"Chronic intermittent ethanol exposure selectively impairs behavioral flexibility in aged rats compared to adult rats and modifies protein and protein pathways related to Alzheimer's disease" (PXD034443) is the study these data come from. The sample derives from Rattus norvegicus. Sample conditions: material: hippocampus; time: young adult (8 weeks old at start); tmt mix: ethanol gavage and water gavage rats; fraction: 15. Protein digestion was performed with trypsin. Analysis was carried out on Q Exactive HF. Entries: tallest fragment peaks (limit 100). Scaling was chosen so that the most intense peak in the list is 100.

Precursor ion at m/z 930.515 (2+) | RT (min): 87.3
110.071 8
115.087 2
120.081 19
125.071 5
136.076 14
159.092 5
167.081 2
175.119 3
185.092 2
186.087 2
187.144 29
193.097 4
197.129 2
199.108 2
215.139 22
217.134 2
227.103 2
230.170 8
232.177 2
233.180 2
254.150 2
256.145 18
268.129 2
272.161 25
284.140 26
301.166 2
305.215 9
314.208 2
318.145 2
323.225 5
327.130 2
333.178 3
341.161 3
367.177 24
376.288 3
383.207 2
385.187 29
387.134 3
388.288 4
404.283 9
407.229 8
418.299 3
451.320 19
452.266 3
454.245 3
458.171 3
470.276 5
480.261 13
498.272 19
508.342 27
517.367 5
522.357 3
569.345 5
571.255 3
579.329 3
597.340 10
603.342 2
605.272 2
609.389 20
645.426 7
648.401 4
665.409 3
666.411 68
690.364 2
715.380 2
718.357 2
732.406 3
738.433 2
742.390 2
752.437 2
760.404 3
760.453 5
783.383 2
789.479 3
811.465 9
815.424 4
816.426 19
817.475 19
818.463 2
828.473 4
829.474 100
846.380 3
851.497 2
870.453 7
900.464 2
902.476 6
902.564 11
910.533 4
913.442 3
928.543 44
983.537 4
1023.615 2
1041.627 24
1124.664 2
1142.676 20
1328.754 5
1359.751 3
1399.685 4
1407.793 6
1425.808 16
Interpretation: TIGYPWTLVYGTGK(+304.21)
Assignment confidence: 0.99
Could also be: none
Modifications: a TMTpro tag on K14
Chemical formula: C83[13C]7H135N17[15N]2O23
Matched intensity: 68%
Backbone bonds with an ion: 12 of 13
Taxon: Rattus norvegicus
Precursor neutral mass: 1859.015 Da
Peak annotations: 136.076 is immonium Y, 159.092 is immonium W, 187.144 is a_2+, 197.129 is b_2-H2O+, 215.139 is b_2+, 254.150 is b_3-H2O+, 256.145 is int PW-CO, 272.161 is b_3+, 284.140 is int PW, 305.215 is intact tag, 314.208 is int TLV, 318.145 is int GYP, 367.177 is int PWT-H2O, 385.187 is int PWT, 451.320 is y_1+, 498.272 is int PWTL, 508.342 is y_2+, 597.340 is int PWTLV, 609.389 is y_3+, 648.401 is y_4-H2O+, 666.411 is y_4+, 690.364 is a_6+, 718.357 is b_6+, 760.404 is int PWTLVY, 811.465 is y_5-H2O+, 829.474 is y_5+, 910.533 is y_6-H2O+, 928.543 is y_6+, 1023.615 is y_7-H2O+, 1041.627 is y_7+, 1124.664 is y_8-H2O+, 1142.676 is y_8+, 1328.754 is y_9+, 1407.793 is y_10-H2O+, 1425.808 is y_10+